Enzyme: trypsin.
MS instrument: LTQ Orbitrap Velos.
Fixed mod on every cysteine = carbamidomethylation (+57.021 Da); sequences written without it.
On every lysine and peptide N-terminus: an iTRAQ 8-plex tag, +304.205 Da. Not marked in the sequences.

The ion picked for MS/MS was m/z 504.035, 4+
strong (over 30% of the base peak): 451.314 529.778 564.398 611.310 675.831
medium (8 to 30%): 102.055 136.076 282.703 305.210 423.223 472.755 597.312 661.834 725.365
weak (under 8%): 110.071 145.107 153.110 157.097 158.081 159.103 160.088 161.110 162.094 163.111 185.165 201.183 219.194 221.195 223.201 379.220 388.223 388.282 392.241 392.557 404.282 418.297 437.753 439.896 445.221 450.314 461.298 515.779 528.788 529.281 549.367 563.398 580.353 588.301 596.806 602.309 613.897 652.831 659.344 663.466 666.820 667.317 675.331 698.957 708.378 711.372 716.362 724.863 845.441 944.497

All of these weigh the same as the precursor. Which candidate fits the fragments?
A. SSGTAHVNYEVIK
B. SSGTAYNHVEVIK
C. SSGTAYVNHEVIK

The peptide is SSGTAHVNYEVIK (A). Matched b and y fragment ions: 14 for A, 9 for B and 9 for C.

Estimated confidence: 0.99
Assignments:
451.314: y1+
564.398: y2+
282.703: y2++
663.466: y3+
392.241: b1+
708.378: b5+
845.441: b6+
423.223: b6++
944.497: b7+
472.755: b7++
529.778: b8++
611.310: b9++
675.831: b10++
725.365: b11++
602.309: b9-H2O++
666.820: b10-H2O++
667.317: b10-NH3++
716.362: b11-H2O++
102.055: imm E
110.071: imm H
136.076: imm Y
305.210: cleaved tag